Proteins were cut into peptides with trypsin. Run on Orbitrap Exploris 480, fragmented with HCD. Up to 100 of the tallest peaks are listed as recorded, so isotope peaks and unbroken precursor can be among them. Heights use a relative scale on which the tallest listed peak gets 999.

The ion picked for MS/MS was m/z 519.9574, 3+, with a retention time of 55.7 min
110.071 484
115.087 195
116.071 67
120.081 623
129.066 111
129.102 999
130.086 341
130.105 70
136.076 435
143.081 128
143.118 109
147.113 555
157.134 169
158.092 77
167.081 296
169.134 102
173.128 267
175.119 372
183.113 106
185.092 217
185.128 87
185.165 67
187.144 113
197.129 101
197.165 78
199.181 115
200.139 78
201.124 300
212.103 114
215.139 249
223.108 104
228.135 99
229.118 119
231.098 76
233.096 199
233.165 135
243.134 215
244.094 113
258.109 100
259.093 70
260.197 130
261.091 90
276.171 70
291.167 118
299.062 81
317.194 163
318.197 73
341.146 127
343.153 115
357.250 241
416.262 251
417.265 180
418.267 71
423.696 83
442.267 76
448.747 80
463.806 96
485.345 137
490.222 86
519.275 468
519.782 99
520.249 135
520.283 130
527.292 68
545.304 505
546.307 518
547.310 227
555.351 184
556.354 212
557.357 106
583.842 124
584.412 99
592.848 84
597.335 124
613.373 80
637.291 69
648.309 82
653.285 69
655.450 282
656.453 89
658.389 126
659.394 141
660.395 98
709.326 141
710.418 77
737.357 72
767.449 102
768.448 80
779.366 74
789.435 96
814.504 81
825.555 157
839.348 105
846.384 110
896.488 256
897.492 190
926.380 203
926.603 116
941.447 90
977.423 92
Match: EMLEETGLAVKPIK
Estimated confidence: confident
Modifications: none
Chemical formula: C69H120N16O22S
Precursor mass error: +1.3 ppm
Explained intensity: 23%
Order taken from the database: E1-M2, G7-L8
Ions assigned:
m/z 129.102: y1-H2O
m/z 130.086: y1-NH3
m/z 130.105: y1-H2O isotope
m/z 147.113: y1
m/z 233.096: a2
m/z 260.197: y2
m/z 261.091: b2
m/z 357.250: y3
m/z 463.806: y9²⁺
m/z 485.345: y4
m/z 583.842: y11-H2O²⁺
m/z 584.412: y5
m/z 592.848: y11²⁺
m/z 655.450: y6
m/z 656.453: y6 isotope
m/z 825.555: y8
m/z 926.603: y9
Probably co-isolated: GADILLMHNAGEYR/3 at m/z 520.59, with b2 129.066, y1 175.119, b3 244.094, y6 709.326, y7 846.384, y8 977.423